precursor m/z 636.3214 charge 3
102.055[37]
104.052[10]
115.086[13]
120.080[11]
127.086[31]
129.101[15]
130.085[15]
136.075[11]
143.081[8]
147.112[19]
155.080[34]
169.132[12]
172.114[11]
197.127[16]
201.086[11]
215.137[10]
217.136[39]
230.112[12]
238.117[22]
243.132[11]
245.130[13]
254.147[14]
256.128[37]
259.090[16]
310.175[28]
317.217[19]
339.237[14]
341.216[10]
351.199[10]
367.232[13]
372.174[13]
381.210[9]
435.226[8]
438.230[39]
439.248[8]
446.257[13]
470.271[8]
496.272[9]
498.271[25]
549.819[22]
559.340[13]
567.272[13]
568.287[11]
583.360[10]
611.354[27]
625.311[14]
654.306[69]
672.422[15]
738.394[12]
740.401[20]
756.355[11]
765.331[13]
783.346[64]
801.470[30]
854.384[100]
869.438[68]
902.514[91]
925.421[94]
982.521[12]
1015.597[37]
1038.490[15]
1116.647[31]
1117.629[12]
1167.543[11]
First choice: MLGPVIEEIAAESEGAYK (prob. 0.99)
Modifications: none
Molecular formula: C84H135N19O29S
Theoretical neutral mass: 1905.9394 Da
Mass error: +1.6 ppm
Backbone bonds with an ion: 14 of 17
Protein match: Thioredoxin (trxA, A0ABX6J4H9)
Precursor neutral mass: 1905.942 Da
Peak identities:
imm. E 102.055
imm. M 104.052
AA-CO internal 115.086
GP-CO internal 127.086
y1-H2O 129.101
y1-NH3 130.085
imm. Y 136.075
AA internal 143.081
y1 147.112
GP internal 155.080
PV-CO internal 169.132
PV internal 197.127
AE internal 201.086
IE-CO internal 215.137
a2 217.136
IE internal 243.132
b2 245.130
GPV internal 254.147
EE internal 259.090
y2 310.175
LGPV internal 367.232
IEE internal 372.174
y3 381.210
y4 438.230
b5 498.271
y5 567.272
a6 583.360
b6 611.354
y6 654.306
b7 740.401
y7-H2O 765.331
y7 783.346
y8 854.384
b8 869.438
y9 925.421
b9 982.521
y11 1167.543

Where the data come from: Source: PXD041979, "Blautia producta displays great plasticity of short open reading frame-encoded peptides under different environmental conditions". The biological material was derived from Blautia producta ATCC 27340 = DSM 2950. Recorded for this sample: strain: DSM 2950; genome: CP039126; material: cells; time: exponential phase; medium: YCFA; extract: low-molecular-weight fraction, basic depletion (ACN/TEAB). Enzyme used for proteolysis: trypsin. Note that fragmentation was by HCD.